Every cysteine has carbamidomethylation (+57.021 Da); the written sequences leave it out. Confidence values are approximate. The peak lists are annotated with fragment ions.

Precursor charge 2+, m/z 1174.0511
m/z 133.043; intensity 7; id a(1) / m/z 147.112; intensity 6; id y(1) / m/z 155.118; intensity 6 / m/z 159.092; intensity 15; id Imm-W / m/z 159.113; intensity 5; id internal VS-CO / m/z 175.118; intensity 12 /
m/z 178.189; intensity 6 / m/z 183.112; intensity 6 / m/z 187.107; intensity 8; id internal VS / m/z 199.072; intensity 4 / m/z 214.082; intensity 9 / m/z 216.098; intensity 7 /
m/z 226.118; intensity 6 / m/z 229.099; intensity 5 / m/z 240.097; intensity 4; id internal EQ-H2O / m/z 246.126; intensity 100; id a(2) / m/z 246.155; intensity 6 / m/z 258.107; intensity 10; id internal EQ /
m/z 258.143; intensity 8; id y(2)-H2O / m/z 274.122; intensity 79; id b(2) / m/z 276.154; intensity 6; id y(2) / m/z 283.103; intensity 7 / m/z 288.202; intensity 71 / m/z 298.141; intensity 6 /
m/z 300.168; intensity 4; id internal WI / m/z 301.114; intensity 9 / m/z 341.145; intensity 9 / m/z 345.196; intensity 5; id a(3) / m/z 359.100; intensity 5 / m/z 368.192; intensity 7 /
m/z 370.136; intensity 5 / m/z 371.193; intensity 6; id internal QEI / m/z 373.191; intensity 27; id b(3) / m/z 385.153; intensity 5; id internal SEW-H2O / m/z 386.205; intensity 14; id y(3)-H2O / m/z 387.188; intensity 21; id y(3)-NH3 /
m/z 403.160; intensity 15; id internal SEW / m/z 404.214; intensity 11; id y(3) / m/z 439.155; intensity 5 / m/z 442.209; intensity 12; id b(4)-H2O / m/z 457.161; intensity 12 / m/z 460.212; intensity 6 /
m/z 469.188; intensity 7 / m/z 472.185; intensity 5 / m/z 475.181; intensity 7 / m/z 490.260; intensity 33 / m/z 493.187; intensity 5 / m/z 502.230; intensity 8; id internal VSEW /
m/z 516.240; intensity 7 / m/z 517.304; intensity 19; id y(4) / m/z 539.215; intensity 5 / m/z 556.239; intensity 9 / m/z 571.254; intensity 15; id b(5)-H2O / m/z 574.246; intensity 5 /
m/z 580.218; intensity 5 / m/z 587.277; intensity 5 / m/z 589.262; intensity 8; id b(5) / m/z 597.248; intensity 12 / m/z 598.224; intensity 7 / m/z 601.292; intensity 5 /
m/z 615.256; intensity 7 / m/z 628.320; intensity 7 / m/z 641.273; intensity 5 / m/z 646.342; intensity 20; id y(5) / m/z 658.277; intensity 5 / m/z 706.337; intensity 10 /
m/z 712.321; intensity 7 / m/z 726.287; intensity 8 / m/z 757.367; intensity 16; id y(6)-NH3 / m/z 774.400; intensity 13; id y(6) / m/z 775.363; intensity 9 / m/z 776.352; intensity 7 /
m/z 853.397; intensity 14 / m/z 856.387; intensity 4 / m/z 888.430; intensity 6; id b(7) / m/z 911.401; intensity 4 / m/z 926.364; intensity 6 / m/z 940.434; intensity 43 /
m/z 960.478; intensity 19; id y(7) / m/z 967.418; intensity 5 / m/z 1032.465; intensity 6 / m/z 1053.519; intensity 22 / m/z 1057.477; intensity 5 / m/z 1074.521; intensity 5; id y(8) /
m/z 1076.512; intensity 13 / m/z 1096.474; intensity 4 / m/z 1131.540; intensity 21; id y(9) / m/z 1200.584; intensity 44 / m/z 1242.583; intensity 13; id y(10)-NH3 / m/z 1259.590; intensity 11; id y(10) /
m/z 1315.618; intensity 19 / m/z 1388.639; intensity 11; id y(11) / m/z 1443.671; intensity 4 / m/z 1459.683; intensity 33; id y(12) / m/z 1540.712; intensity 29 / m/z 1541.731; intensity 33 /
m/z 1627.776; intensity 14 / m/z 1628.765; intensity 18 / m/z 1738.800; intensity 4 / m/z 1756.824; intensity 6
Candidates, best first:
1. CIVSEWIAEQGNWQEIQEK	0.99
Theoretical neutral mass: 2346.0950 Da | Precursor error: -3.2 ppm | Intensity explained: 46% | Cleavages seen: 15 of 18 | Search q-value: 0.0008 | Precursor neutral mass: 2346.088 Da

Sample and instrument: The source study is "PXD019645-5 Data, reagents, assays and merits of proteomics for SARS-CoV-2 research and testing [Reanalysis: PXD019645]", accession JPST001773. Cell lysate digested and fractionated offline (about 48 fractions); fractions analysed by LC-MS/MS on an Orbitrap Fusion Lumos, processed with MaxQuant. Digestion was done with trypsin. Instrument: Orbitrap Fusion Lumos.